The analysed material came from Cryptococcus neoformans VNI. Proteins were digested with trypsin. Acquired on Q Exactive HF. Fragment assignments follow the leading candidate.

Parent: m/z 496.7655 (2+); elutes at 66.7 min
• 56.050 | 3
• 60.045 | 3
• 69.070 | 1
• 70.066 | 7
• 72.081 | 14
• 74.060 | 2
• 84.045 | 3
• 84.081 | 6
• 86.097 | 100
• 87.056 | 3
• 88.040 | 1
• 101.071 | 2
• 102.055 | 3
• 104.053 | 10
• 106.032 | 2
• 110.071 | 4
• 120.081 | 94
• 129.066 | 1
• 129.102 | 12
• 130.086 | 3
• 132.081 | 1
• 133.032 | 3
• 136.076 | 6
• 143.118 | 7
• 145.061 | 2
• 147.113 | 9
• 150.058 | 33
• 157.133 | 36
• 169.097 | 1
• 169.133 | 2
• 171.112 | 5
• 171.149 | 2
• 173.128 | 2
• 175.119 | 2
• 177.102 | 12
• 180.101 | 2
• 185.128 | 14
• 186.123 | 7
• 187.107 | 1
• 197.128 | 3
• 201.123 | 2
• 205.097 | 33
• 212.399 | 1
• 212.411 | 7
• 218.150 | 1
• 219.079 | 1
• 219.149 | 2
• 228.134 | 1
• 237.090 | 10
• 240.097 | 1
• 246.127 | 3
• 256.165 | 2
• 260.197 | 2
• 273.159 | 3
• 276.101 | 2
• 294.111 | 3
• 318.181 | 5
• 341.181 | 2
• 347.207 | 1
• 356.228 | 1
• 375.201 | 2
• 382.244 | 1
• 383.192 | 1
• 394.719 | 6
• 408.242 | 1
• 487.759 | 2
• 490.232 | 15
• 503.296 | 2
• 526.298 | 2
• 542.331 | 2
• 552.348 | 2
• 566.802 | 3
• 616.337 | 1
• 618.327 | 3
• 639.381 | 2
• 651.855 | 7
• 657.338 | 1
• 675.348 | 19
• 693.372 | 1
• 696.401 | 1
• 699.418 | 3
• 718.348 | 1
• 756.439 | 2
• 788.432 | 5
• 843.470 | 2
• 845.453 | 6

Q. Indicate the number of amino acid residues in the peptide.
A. 10 residues long.

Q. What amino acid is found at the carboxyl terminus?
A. Methionine, i.e. M.

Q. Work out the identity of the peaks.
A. {"S immonium": 60.045, "P immonium": 70.066, "V immonium": 72.081, "K-NH3 immonium": 84.081, "L/I immonium": 86.097, "M immonium": 104.053, "F immonium": 120.081, "internal GL-CO": 143.118, "internal GS": 145.061, "y1": 150.058, "internal PV-CO": 169.133, "internal GL": 171.112, "a2": 177.102, "internal GK": 186.123, "internal PV": 197.128, "b2": 205.097, "y2-H2O": 219.079, "internal GLG": 228.134, "y2": 237.090, "y3-H2O": 276.101, "y3": 294.111, "b3": 318.181, "internal PVGS": 341.181, "a4": 347.207, "internal GLGK": 356.228, "b4": 375.201, "internal GKPV": 382.244, "y8^2": 394.719, "precursor-H2O^2": 487.759, "y5": 490.232, "b5": 503.296, "y6": 618.327, "y7-H2O": 657.338, "y7": 675.348, "b7": 699.418, "b8": 756.439, "y8": 788.432, "b9": 843.470, "y9": 845.453}

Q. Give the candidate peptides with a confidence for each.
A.
  FGLGKPVGSM: high, 99%

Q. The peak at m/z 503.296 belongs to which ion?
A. Ion: b5. m/z: 503.296. Corresponds to the first 5 residues (FGLGK), charge 1+.

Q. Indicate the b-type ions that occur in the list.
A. b2, b3, b4, b5, b7, b8 and b9.

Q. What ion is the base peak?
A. The annotation at m/z 86.097 is L/I immonium, which stands for the immonium ion of leucine or isoleucine.

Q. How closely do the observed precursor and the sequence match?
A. m/z calculated: 496.7653. Resulting error: +0.4 ppm.